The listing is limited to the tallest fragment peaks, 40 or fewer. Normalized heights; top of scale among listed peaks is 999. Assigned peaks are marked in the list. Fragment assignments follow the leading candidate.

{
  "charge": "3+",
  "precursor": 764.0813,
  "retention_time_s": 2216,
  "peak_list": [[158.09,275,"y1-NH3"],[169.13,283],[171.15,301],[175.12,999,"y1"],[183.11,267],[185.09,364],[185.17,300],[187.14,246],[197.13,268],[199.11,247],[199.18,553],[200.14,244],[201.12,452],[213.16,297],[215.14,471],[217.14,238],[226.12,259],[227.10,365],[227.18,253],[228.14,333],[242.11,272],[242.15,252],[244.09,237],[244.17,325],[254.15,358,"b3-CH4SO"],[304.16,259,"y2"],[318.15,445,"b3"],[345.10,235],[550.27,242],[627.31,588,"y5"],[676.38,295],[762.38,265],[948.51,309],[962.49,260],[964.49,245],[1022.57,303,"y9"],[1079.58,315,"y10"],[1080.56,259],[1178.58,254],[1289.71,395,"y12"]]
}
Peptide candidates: {"M[Oxidation]GLVDQLVEPLGPGIKPPEER": "probable"}
Molecular formula: C101H168N26O32S; Monoisotopic mass: 2289.2039 Da; Mass error: +7.9 ppm; Cleavages seen: 7 of 20; Observed mass: 2289.222 Da

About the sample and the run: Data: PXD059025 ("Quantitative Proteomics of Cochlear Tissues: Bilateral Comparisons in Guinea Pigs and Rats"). Organisms in this study: Rattus norvegicus and Cavia porcellus. Proteins were cut into peptides with trypsin. Spectra from Q Exactive, fragmentation method HCD.